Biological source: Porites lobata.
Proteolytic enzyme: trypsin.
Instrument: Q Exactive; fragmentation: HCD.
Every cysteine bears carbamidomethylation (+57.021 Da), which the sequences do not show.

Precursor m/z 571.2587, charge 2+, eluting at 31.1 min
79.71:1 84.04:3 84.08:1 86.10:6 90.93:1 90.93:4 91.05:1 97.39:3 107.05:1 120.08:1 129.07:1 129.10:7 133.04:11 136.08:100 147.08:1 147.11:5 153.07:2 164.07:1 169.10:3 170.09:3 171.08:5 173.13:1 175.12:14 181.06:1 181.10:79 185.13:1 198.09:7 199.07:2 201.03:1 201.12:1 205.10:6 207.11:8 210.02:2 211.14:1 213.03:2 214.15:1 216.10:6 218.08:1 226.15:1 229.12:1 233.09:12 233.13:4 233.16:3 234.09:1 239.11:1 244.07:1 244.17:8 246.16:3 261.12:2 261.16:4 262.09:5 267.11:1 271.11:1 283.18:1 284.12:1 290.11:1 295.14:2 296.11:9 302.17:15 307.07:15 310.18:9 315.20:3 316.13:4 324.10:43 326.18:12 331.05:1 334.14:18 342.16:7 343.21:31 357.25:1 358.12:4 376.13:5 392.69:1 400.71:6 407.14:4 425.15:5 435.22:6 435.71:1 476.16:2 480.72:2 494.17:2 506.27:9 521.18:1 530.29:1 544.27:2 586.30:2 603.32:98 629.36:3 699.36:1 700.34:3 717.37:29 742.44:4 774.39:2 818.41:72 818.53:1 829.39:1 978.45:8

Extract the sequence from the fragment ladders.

Precursor record: m/z 571.2587 | charge 2+ | neutral mass 1140.503 Da.

For the y series, read from the C-terminus and start from water plus a proton (19.018):
y1 175.12: +156.10 = R
y2 246.16: +71.04 = A
y3 343.21: +97.05 = P
y4 506.27: +163.06 = Y
y5 603.32: +97.05 = P
y6 717.37: +114.05 = N
y7 818.41: +101.04 = T
y8 978.45: +160.04 = C(+57.02)
Subtract the last y ion from the whole peptide (MH+): 163.06 = Y

b ladder, read from the N-terminal end, beginning with a proton (1.007):
b2 324.10: +323.09 = a gap that could be C(+57.02) + Y
b3 425.15: +101.05 = T

The peptide that matches is YCTNPYPAR, with a calculated mass of 1140.502 Da.

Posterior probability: 99%
Peak annotations:
imm C(cam)	133.04
imm Y	136.08
internal PA	169.10
y1	175.12
internal TN-H2O	198.09
internal TN	216.10
internal PY-CO	233.13
internal CT-CO	234.09
internal CT-H2O	244.07
y2	246.16
internal PY	261.12
internal CT	262.09
a2	296.11
y5(2+)	302.17
b2	324.10
y3-NH3	326.18
y3	343.21
internal CTN-H2O	358.12
internal CTN	376.13
y7-H2O(2+)	400.71
b3-H2O	407.14
b3	425.15
y8-H2O(2+)	480.72
y4	506.27
b4-H2O	521.18
y5-NH3	586.30
y5	603.32
y6-NH3	700.34
y6	717.37
y7	818.41
y8	978.45
Probable co-eluting peptide: EATVIVSQPAK (2+), giving y1 147.11, y3 315.20, y5 530.29, y6 629.36, y7 742.44